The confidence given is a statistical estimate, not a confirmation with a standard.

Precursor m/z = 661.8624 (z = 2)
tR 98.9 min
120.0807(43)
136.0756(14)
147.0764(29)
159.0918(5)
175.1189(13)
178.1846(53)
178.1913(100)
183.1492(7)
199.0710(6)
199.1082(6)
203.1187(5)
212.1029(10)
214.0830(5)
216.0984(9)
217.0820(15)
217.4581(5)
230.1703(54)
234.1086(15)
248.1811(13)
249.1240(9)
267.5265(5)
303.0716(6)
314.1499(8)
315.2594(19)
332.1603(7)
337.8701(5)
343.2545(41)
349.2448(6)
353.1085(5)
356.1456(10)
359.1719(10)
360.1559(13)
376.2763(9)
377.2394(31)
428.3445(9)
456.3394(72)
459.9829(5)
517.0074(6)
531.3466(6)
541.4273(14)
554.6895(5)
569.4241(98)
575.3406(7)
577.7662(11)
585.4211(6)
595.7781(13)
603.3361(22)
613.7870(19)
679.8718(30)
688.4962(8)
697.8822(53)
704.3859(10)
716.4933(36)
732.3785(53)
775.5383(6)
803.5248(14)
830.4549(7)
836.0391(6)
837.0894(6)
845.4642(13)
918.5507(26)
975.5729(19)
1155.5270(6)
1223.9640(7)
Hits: {"(+229.16)-LLLFSDGNSQ": "very high"}
Mods: a TMT 6/10/11-plex tag on the N-terminus
Theoretical neutral mass: 1321.7081 Da
Error: +1.6 ppm
Share of listed intensity explained: 44%
From protein: Collagen alpha-1(VI) chain (COL6A1, P12109)
Position in protein: 939-948
Observed mass: 1321.710 Da
Order not shown by the fragments: none
Ions assigned:
120.0807(43) = imm. F
136.0756(14) = ?
147.0764(29) = y1
159.0918(5) = ?
175.1189(13) = ?
178.1846(53) = ?
178.1913(100) = ?
183.1492(7) = ?
199.0710(6) = ?
199.1082(6) = ?
203.1187(5) = ?
212.1029(10) = ?
214.0830(5) = ?
216.0984(9) = y2-H2O
217.0820(15) = y2-NH3
217.4581(5) = ?
230.1703(54) = cleaved tag
234.1086(15) = y2
248.1811(13) = ?
249.1240(9) = ?
267.5265(5) = ?
303.0716(6) = ?
314.1499(8) = ?
315.2594(19) = a1
332.1603(7) = ?
337.8701(5) = ?
343.2545(41) = b1
349.2448(6) = ?
353.1085(5) = ?
356.1456(10) = ?
359.1719(10) = ?
360.1559(13) = ?
376.2763(9) = ?
377.2394(31) = ?
428.3445(9) = a2
456.3394(72) = b2
459.9829(5) = ?
517.0074(6) = ?
531.3466(6) = ?
541.4273(14) = a3
554.6895(5) = ?
569.4241(98) = b3
575.3406(7) = ?
577.7662(11) = ?
585.4211(6) = ?
595.7781(13) = ?
603.3361(22) = ?
613.7870(19) = ?
679.8718(30) = ?
688.4962(8) = a4
697.8822(53) = ?
704.3859(10) = ?
716.4933(36) = b4
732.3785(53) = ?
775.5383(6) = ?
803.5248(14) = b5
830.4549(7) = ?
836.0391(6) = ?
837.0894(6) = ?
845.4642(13) = ?
918.5507(26) = b6
975.5729(19) = b7
1155.5270(6) = ?
1223.9640(7) = ?

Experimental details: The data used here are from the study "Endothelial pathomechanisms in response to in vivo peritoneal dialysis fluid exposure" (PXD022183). The sample under study is from Homo sapiens. The enzyme used for digestion was trypsin. Instrument and fragmentation method: Q Exactive, HCD.